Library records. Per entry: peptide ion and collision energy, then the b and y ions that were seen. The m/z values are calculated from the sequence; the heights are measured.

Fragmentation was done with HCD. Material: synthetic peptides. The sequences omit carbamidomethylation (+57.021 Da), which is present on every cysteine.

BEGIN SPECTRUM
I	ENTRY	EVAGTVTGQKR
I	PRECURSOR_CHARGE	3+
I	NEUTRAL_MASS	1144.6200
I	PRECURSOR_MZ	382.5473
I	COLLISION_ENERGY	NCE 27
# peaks
175.119 <360> <y(1)+>
295.174 <190> <y(5)++>
303.214 <120> <y(2)+>
344.709 <240> <y(6)++>
395.233 <320> <y(7)++>
423.743 <890> <y(8)++>
459.262 <1000> <y(9)++>
488.294 <350> <y(4)+>
589.342 <780> <y(5)+>
688.410 <200> <y(6)+>
END SPECTRUM

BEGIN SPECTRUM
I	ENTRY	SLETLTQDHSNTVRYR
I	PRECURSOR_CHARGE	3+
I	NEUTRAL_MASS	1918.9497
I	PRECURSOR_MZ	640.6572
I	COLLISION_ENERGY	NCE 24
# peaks
175.119 <40> <y(1)+>
201.123 <360> <b(2)+>
330.166 <100> <b(3)+>
431.214 <80> <b(4)+>
448.241 <40> <y(7)++>
516.770 <130> <y(8)++>
544.298 <30> <b(5)+>
574.284 <260> <y(9)++>
638.313 <210> <y(10)++>
645.345 <20> <b(6)+>
688.837 <610> <y(11)++>
745.379 <300> <y(12)++>
795.903 <690> <y(13)++>
860.424 <1000> <y(14)++>
895.474 <20> <y(7)+>
1032.533 <20> <y(8)+>
END SPECTRUM

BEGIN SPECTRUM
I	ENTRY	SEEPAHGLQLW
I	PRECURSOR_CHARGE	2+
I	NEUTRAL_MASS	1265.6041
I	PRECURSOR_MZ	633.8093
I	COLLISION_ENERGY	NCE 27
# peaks
205.097 <840> <y(1)+>
217.082 <430> <b(2)+>
318.181 <540> <y(2)+>
346.124 <150> <b(3)+>
411.193 <30> <b(8)++>
446.240 <20> <y(3)+>
461.251 <50> <y(8)++>
475.222 <250> <b(9)++>
525.772 <10> <y(9)++>
531.764 <140> <b(10)++>
651.273 <80> <b(6)+>
708.295 <40> <b(7)+>
753.404 <40> <y(6)+>
821.379 <220> <b(8)+>
824.441 <20> <y(7)+>
921.494 <420> <y(8)+>
949.437 <1000> <b(9)+>
1050.537 <130> <y(9)+>
1062.521 <840> <b(10)+>
END SPECTRUM